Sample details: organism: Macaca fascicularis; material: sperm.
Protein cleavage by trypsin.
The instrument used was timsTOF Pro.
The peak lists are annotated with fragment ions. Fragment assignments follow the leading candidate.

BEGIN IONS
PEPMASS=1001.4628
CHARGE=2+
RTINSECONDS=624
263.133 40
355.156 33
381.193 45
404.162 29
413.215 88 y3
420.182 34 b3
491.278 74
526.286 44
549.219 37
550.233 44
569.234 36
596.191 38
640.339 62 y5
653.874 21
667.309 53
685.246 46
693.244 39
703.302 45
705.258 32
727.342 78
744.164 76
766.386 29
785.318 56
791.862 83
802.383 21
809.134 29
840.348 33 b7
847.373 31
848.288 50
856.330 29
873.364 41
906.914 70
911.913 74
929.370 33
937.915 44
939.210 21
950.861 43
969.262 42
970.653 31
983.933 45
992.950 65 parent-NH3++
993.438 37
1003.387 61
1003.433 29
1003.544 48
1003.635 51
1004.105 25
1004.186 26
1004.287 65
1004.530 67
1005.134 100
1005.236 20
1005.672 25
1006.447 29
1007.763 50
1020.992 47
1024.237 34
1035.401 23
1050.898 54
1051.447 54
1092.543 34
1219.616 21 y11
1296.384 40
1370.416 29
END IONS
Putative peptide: YQQEFSGAHNTVNIEHK
Posterior probability: 90%
Modifications: none
Molecular formula: C87H128N26O29
Precursor mass error: -11.5 ppm
Bond coverage: 5 of 16
Stretches of unproven order: Y1-Q3, E4-S6, A8-V12, N13-I14, E15-K17